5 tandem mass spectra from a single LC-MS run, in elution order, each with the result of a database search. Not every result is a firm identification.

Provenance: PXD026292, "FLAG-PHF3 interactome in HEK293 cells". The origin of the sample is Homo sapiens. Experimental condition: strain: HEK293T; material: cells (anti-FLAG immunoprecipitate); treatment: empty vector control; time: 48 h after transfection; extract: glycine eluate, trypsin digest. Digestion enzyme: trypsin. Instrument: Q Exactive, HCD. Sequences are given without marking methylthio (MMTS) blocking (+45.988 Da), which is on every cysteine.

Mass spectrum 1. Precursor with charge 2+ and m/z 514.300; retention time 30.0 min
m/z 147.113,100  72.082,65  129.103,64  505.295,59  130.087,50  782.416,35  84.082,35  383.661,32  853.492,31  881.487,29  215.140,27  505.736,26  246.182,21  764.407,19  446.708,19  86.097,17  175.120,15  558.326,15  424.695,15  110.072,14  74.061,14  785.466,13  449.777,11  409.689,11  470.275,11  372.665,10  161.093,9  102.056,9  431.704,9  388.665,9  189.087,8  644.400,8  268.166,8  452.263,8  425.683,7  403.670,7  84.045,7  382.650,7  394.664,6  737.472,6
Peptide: unidentified

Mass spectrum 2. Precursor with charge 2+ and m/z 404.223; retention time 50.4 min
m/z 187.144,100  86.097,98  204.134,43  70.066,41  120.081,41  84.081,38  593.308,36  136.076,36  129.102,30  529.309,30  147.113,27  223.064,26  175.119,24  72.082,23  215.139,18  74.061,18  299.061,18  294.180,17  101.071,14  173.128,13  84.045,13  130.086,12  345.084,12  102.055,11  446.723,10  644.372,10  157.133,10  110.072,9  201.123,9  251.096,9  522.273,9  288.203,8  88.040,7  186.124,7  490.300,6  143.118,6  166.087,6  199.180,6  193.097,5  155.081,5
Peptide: TLASM[Oxidation]LR [0.65]; alternatively none of these [0.35]
Peaks accounted for: y1 175.119, y2 288.203, y4 522.273, y5 593.308, b2 215.139, y5-64 529.309, a1 74.061, a2 187.144, L/I immonium 86.097

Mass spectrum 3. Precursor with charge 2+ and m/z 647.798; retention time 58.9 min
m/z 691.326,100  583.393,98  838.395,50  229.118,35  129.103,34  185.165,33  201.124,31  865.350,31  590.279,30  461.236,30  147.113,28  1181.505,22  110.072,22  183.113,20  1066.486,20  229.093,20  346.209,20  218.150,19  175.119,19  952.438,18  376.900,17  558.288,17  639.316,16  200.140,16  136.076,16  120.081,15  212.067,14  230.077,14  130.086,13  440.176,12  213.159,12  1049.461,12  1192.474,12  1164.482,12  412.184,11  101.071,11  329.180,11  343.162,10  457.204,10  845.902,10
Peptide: not identified

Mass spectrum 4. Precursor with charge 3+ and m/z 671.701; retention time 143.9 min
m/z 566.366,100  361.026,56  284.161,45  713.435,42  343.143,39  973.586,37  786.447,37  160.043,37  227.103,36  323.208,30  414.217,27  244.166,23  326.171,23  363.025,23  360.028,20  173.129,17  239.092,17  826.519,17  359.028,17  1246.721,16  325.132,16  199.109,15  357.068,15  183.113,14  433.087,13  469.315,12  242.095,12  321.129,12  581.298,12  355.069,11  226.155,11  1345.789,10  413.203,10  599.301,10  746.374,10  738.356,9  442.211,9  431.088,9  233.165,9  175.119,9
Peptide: not identified

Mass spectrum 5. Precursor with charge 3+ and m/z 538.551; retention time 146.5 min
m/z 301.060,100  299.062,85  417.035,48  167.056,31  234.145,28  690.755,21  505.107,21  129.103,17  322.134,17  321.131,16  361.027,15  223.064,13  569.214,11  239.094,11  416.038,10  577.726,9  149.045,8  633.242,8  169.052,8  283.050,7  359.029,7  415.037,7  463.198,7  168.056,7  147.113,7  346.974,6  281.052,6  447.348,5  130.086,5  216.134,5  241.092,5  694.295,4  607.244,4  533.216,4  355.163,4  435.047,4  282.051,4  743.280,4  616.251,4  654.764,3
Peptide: no confident match